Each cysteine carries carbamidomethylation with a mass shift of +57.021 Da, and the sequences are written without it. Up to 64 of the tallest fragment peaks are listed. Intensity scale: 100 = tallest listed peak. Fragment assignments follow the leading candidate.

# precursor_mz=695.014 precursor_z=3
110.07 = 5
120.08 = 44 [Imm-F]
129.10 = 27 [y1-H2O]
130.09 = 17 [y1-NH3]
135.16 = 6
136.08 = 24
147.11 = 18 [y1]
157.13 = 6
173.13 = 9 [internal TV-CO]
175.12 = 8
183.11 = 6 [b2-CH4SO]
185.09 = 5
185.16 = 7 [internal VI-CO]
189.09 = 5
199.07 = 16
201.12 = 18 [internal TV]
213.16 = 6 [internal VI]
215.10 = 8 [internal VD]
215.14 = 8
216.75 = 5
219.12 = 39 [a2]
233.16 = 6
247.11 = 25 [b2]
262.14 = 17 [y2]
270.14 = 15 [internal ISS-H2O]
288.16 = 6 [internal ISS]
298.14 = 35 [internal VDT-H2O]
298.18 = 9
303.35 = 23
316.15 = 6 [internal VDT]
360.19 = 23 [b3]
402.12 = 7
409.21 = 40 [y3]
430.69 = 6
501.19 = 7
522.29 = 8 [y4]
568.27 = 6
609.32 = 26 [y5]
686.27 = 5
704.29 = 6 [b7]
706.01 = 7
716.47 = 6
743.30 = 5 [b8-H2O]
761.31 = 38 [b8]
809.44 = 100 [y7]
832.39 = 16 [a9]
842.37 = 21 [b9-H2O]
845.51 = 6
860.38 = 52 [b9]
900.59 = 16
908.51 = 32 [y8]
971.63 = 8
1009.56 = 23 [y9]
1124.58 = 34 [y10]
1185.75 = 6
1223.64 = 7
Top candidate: M[Oxidation]VIDGGN[Deamidated]GVVDTVISSIFDK
Estimated confidence: high, 95%
Close rivals: none
Bond coverage: 14 of 19
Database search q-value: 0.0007

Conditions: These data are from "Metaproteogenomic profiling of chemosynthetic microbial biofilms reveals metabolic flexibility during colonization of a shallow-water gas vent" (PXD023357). Sample details: organism: microbial mat metagenome (Epsilon- and Gammaproteobacteria); material: filamentous microbial biofilm; setting: shallow-water marine gas vent, about 3 m depth; extract: total protein, Laemmli buffer and urea, in-gel trypsin digest; method: label-free nanoLC-MS/MS, C18, Q Exactive HF, data-dependent acquisition. The proteins were cleaved with trypsin.